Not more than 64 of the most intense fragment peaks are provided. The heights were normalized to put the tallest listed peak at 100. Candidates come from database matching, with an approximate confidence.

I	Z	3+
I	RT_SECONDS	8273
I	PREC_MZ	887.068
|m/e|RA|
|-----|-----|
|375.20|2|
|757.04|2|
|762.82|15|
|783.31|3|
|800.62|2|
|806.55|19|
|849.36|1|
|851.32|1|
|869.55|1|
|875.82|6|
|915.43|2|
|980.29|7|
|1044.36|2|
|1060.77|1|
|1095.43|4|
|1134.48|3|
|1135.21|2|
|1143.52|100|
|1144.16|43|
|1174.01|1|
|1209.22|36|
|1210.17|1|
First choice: DQMPTEEEQFEAYKEVLEAMGGK (toss-up)
Measured neutral mass: 2658.182 Da
Fragment ions:
| m/z | ion |
|---|---|
| 762.82 | y20³⁺ |
| 1143.52 | y20²⁺ |

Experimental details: Organism(s): Staphylococcus aureus subsp. aureus str. Newman. The digesting enzyme was trypsin. Fragmented using CID. Fragments were measured at unit resolution, so match them within 0.5 m/z.